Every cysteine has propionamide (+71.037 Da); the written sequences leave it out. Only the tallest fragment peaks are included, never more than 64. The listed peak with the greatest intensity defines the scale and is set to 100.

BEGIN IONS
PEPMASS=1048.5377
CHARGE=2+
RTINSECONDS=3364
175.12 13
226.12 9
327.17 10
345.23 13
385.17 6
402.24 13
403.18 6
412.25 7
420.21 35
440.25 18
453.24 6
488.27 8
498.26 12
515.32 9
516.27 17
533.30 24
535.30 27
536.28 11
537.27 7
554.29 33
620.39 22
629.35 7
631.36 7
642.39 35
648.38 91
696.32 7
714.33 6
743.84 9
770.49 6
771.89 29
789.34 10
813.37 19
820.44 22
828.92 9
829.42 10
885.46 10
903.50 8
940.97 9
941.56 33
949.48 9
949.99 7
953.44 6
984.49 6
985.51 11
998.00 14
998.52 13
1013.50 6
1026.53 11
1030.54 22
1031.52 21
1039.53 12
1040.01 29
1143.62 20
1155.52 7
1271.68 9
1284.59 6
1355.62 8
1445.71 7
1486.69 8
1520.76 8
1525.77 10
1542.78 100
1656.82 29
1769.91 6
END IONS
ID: TPQLNPCQSDGNKPTVGIR
Assignment confidence: near certain, 99%
Molecular formula: C87H146N28O30S
Mass error: +6.1 ppm
Intensity explained: 52%
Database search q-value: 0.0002
Measured neutral mass: 2095.061 Da
Marked peaks:
| m/z | ion |
|---|---|
| 175.12 | y1 |
| 226.12 | int PQ |
| 327.17 | b3 |
| 345.23 | y3 |
| 412.25 | a4 |
| 440.25 | b4 |
| 453.24 | int PQLN |
| 536.28 | b5-H2O |
| 537.27 | b5-NH3 |
| 554.29 | b5 |
| 642.39 | y6 |
| 770.49 | y7 |
| 771.89 | y14^2 |
| 828.92 | y15^2 |
| 829.42 | y15^2 M+1 |
| 885.46 | y16^2 |
| 940.97 | y17-NH3^2 |
| 941.56 | y9 |
| 949.48 | y17^2 |
| 953.44 | b8 |
| 998.00 | y18^2 |
| 1039.53 | p-H2O^2 |
| 1040.01 | p-NH3^2 |
| 1143.62 | y11 |
| 1155.52 | b10 |
| 1271.68 | y12 |
| 1445.71 | y13 |
| 1525.77 | y14-NH3 |
| 1542.78 | y14 |
| 1656.82 | y15 |
| 1769.91 | y16 |

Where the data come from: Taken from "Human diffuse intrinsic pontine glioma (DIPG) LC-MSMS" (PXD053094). Source organism: Homo sapiens. Sample conditions: material: anti-Flag immunoprecipitate from whole-cell lysate; extract: Flag affinity pull-down, SDS-PAGE gel bands. The protease here was trypsin. Data were collected with HCD fragmentation on Q Exactive HF.